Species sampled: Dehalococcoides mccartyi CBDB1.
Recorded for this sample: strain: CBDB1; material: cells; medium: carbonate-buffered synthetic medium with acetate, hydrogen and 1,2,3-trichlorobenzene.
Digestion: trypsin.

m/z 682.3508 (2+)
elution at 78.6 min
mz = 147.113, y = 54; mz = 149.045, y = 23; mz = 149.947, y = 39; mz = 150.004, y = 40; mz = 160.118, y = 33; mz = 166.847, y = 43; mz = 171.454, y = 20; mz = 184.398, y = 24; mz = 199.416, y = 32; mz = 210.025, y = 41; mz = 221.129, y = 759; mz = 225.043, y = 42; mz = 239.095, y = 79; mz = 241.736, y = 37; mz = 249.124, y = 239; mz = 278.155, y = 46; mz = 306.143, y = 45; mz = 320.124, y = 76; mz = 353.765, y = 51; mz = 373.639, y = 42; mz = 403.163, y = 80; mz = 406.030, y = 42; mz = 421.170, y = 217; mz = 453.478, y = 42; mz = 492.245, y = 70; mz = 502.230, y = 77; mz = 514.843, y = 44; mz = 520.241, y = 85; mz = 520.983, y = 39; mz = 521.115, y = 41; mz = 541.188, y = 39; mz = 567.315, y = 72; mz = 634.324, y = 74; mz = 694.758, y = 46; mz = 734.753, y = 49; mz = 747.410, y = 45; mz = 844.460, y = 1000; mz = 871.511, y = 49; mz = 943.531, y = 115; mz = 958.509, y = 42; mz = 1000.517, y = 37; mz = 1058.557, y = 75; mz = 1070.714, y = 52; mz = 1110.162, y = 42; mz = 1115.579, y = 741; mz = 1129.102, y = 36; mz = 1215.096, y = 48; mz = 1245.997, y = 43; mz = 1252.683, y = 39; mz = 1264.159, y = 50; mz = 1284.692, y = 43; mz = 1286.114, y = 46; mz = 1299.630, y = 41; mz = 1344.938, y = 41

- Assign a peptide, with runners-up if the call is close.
  TFGDVPLNLEMK
Confidence: firm, 99%

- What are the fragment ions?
  y1 147.11 | y2 278.16 | y5 634.32 | y6 747.41 | y7 844.46 | y8 943.53 | y9 1058.56 | y10 1115.58 | b2 249.12 | b3 306.14 | b4 421.17 | b5 520.24 | b4-H2O 403.16 | b5-H2O 502.23 | a2 221.13 | a5 492.25 | int. FGD 320.12 | int. PLNLE 567.32

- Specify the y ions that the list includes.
  y1, y2, y5, y6, y7, y8, y9 and y10.

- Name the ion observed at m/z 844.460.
  The peak at m/z 844.460 is assigned to y7, which represents the last 7 residues (PLNLEMK), charge 1+.

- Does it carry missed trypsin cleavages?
  It has none.

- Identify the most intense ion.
  mz=844.460; ion=y7; description=the last 7 residues (PLNLEMK), charge 1+